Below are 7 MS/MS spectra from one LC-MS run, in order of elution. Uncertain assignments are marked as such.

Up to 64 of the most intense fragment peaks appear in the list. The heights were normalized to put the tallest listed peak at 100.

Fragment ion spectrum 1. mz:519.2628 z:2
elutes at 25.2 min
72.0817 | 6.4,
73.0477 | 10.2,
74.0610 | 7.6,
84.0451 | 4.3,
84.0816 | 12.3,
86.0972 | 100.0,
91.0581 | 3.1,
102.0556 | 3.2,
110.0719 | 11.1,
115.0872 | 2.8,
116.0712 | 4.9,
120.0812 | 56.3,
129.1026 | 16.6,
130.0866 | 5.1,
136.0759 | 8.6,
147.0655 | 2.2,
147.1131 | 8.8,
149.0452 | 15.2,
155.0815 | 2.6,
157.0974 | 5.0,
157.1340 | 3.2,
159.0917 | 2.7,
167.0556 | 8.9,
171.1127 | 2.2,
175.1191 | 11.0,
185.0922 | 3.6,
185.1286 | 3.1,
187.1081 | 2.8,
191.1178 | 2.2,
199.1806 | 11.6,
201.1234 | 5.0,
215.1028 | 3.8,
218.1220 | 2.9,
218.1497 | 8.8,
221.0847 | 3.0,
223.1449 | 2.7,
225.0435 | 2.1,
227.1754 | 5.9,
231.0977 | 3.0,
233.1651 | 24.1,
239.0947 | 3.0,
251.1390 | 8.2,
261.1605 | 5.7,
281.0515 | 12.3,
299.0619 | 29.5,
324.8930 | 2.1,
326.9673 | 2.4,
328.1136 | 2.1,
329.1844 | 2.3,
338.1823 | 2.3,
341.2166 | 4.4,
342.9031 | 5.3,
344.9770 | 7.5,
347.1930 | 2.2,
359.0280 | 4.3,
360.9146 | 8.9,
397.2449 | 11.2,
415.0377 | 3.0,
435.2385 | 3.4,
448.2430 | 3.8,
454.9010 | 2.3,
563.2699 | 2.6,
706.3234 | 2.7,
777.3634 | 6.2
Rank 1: LFAE(+14.02)DTEAK [70%]
Fragment ions:
86.0972,imm. L/I
120.0812,imm. F
233.1651,a2
129.1026,y1-H2O
84.0816,imm. K-NH3
147.1131,y1
218.1497,y2
74.0610,imm. T
777.3634,y7
261.1605,b2
130.0866,y1-NH3
201.1234,y2-NH3
84.0451,imm. E-H2O
215.1028,int. AE(+14.02)
448.2430,y4
102.0556,imm. E
231.0977,int. TE
187.1081,int. AE(+14.02)-CO
706.3234,y6
563.2699,y5
329.1844,y3-H2O
347.1930,y3

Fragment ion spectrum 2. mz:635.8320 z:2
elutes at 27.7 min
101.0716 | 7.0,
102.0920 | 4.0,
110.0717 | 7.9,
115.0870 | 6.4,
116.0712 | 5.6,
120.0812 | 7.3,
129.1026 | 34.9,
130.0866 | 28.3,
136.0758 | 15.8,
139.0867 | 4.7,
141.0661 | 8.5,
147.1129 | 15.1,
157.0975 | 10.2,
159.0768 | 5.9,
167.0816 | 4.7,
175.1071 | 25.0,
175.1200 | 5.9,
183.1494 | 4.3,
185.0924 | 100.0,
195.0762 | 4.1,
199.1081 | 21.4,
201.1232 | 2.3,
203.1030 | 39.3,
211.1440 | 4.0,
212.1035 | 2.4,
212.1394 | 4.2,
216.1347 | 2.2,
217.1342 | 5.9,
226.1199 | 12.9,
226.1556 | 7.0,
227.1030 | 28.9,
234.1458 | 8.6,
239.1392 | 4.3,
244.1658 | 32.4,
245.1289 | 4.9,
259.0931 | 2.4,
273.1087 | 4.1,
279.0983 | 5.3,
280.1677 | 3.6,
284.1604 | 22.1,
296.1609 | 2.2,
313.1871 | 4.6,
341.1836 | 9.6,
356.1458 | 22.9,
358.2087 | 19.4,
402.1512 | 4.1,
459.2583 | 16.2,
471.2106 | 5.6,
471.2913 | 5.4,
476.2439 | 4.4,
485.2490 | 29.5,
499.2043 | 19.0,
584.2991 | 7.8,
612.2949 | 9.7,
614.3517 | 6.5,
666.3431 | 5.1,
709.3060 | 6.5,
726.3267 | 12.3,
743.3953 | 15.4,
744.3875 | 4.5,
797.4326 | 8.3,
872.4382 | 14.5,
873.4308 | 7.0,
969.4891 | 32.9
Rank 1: TTVPEEE(+14.02)LNPK [85%]
Modified residues: methylation on E7 | Precursor mass error: +3.3 ppm | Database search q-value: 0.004
Fragment ions:
185.0924,b2-H2O
203.1030,b2
129.1026,y1-H2O
969.4891,y8
244.1658,y2
485.2490,y8 2+
227.1030,int. PE
130.0866,y1-NH3
175.1071,a2
356.1458,int. PEE
284.1604,b3-H2O
199.1081,int. PE-CO
358.2087,y3
499.2043,int. PEEE(+14.02)
743.3953,y6
147.1129,y1
872.4382,y7
726.3267,int. PEEE(+14.02)LN
341.1836,y3-NH3
226.1556,y2-H2O
614.3517,y5
471.2913,y4
476.2439,y8-H2O 2+
273.1087,int. EE(+14.02)
402.1512,int. EEE(+14.02)
212.1035,int. NP
259.0931,int. EE
201.1232,int. TV

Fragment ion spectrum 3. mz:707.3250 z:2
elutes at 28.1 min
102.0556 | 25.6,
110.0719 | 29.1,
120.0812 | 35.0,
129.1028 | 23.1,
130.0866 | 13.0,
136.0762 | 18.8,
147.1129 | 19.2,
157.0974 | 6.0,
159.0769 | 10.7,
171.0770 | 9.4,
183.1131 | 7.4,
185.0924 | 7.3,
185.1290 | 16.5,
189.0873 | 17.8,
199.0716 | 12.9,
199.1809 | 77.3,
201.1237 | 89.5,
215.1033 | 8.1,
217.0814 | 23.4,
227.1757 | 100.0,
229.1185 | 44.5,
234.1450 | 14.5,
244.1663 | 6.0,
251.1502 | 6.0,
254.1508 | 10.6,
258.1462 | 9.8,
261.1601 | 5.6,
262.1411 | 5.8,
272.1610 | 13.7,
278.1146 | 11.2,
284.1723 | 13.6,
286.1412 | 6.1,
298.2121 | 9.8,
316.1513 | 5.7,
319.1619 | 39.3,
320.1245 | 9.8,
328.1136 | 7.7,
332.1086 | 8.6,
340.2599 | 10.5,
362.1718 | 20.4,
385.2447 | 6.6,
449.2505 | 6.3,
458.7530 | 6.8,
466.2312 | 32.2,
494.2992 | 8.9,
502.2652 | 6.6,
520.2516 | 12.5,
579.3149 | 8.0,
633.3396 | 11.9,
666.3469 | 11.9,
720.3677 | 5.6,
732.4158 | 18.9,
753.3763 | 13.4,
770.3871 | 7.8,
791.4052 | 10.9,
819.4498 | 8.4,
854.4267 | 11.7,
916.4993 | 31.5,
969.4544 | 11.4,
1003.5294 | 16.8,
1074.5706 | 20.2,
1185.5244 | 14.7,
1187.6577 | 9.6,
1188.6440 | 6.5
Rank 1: VESEDTSSLFD(+57.02)K [75%]
Fragment ions:
201.1237,a2
229.1185,b2
319.1619,y2
120.0812,imm. F
466.2312,y3
102.0556,imm. E
129.1028,y1-H2O
147.1129,y1
1185.5244,y10
753.3763,y6
130.0866,y1-NH3
666.3469,y5
854.4267,y7
969.4544,y8
332.1086,int. SED
579.3149,y4
316.1513,b3

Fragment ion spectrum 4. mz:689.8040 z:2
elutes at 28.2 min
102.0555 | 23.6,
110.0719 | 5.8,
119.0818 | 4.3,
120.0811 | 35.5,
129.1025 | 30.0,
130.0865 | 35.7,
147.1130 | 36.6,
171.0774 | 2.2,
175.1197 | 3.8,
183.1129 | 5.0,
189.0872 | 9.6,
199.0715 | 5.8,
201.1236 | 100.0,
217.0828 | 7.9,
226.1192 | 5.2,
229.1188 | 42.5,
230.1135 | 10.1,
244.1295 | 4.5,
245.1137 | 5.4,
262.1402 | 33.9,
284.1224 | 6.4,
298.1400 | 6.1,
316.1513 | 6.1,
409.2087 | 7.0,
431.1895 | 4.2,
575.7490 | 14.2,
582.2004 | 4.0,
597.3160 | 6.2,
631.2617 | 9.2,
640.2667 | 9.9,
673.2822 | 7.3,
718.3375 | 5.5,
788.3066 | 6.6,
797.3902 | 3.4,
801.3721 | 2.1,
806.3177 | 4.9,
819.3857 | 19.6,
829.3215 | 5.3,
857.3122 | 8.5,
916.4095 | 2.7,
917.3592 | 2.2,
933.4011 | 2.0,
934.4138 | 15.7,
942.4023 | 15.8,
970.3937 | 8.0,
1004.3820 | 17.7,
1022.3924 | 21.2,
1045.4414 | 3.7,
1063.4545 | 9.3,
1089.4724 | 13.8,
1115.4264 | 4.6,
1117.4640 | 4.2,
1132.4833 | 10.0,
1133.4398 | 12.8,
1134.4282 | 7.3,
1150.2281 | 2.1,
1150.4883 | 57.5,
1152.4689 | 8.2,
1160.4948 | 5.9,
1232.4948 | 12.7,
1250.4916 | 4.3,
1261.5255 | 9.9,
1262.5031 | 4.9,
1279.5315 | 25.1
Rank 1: VESEDTSSLFDK and a sodium ion in place of a proton (+21.982 Da), position not fixed by the fragments [90%]
Fragment ions:
201.1236,a2
1150.4883,y10
229.1188,b2
147.1130,y1
130.0865,y1-NH3
120.0811,imm. F
262.1402,y2
129.1025,y1-H2O
1279.5315,y11
102.0555,imm. E
942.4023,a9
934.4138,y8
575.7490,y10 2+
1089.4724,a10
1232.4948,b11
1132.4833,y10-H2O
640.2667,y11 2+
1261.5255,y11-H2O
189.0872,int. TS
1063.4545,y9
631.2617,y11-H2O 2+
857.3122,b8
970.3937,b9
217.0828,int. ES
409.2087,y3
316.1513,b3
298.1400,b3-H2O
199.0715,int. ES-H2O
245.1137,y2-NH3
829.3215,a8
1262.5031,y11-NH3
244.1295,y2-H2O
1117.4640,b10
582.2004,b5
1045.4414,y9-H2O
916.4095,y8-H2O
171.0774,int. TS-H2O

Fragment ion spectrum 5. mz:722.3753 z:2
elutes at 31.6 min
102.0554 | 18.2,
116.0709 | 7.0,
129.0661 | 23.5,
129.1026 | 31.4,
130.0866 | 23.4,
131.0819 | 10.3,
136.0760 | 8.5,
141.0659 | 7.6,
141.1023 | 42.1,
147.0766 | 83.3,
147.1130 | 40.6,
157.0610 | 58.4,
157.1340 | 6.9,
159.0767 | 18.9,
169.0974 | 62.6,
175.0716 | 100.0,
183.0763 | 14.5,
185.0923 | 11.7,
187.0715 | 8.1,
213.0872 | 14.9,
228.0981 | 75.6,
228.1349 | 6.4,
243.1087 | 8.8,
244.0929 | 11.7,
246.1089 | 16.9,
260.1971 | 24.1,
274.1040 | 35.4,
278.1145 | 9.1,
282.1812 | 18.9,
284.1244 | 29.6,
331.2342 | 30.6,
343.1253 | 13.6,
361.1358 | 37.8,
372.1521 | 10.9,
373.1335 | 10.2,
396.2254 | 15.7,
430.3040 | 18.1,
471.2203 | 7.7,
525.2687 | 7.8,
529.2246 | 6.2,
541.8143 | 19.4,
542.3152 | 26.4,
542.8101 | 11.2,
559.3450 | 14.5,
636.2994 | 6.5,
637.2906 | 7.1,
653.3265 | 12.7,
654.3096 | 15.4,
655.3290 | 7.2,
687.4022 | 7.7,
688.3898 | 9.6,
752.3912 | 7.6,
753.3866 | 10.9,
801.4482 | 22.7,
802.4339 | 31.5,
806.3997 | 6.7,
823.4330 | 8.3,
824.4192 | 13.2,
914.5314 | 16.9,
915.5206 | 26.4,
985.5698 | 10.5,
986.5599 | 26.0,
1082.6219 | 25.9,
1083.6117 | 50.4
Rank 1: SSADPALNQEVALK via the M+1 peak [75%] / SSADPALNQ(+0.98)EVALK [10%] / SSADPALN(+0.98)QEVALK [5%]
Fragment ions, taking the likeliest candidate:
175.0716,b2
147.0766,a2
228.0981,b3-H2O
169.0974,int. PA
157.0610,b2-H2O
141.1023,int. PA-CO
147.1130,y1
361.1358,b4
274.1040,int. SAD
129.1026,y1-H2O
331.2342,y3
284.1244,int. ADP
542.3152,y5-NH3
1082.6219,y10
260.1971,y2
130.0866,y1-NH3
801.4482,y7
541.8143,y10 2+
159.0767,int. SA
282.1812,int. PAL
102.0554,imm. E
430.3040,y4
914.5314,y8
246.1089,b3
396.2254,int. PALN
213.0872,int. DP
559.3450,y5
343.1253,b4-H2O
653.3265,int. PALNQE
185.0923,int. DP-CO
372.1521,int. NQE
985.5698,y9
131.0819,int. SA-CO
243.1087,int. NQ
187.0715,int. AD
687.4022,y6
471.2203,int. NQEV
141.0659,int. SA-H2O
228.1349,int. LN
529.2246,b6

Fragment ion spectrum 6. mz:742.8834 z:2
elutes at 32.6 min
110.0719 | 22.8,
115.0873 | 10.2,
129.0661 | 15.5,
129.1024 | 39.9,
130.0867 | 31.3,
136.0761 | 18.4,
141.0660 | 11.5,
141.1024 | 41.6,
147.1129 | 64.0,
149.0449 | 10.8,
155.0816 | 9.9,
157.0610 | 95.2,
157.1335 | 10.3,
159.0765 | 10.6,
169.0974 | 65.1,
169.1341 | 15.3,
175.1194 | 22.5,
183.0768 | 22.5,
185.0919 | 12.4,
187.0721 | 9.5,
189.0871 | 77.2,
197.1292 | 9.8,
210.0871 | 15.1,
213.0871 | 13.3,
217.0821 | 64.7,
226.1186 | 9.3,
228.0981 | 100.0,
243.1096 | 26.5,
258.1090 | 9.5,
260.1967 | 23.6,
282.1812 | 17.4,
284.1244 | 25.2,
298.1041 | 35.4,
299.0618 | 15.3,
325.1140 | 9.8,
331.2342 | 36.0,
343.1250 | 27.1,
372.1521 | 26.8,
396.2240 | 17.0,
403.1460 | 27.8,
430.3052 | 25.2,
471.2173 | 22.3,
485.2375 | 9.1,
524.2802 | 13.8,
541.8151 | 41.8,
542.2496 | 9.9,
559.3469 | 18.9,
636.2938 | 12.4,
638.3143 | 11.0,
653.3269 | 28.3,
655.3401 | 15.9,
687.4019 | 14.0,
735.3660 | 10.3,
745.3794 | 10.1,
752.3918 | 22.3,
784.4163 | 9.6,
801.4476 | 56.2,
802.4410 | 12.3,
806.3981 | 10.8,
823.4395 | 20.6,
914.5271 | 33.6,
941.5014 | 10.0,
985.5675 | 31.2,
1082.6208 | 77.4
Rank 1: (+42.01)-SSADPALNQEVALK [60%]
Fragment ions:
1082.6208,y10
189.0871,a2
217.0821,b2
147.1129,y1
801.4476,y7
541.8151,y10 2+
129.1024,y1-H2O
331.2342,y3
914.5271,y8
130.0867,y1-NH3
985.5675,y9
653.3269,int. PALNQE
403.1460,b4
372.1521,int. NQE
430.3052,y4
284.1244,int. ADP
260.1967,y2
471.2173,int. NQEV
559.3469,y5
282.1812,int. PAL
396.2240,int. PALN
687.4019,y6
524.2802,int. PALNQ
784.4163,y7-NH3
485.2375,int. LNQE

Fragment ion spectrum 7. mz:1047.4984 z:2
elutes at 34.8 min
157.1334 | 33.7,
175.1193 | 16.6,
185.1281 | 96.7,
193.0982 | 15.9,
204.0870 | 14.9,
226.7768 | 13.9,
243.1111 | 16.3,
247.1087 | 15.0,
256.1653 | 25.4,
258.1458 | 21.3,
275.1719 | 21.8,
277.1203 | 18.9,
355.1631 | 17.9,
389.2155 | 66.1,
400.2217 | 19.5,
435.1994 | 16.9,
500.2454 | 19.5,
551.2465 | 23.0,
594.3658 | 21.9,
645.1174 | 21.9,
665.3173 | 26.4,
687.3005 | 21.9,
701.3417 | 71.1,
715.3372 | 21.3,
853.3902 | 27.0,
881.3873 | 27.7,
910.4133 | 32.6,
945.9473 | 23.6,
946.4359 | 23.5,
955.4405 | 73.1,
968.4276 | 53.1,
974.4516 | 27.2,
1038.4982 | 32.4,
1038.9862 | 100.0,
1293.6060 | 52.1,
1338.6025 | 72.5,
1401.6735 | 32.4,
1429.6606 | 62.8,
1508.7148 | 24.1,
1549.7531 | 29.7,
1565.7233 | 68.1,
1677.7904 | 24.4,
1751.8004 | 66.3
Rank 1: none found

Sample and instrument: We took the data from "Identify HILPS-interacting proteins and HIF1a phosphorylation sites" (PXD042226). The sample material stems from Homo sapiens. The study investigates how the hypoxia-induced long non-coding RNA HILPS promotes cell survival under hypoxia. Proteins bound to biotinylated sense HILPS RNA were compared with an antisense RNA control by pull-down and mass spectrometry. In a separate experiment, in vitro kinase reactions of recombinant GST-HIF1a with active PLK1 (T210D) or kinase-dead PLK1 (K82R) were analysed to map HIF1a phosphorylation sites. Conditions of this sample: material: in vitro kinase reaction (recombinant GST-HIF1a); treatment: kinase: PLK1 K82R (kinase-dead control). For digestion, trypsin was used. Spectra from Q Exactive, fragmentation method HCD.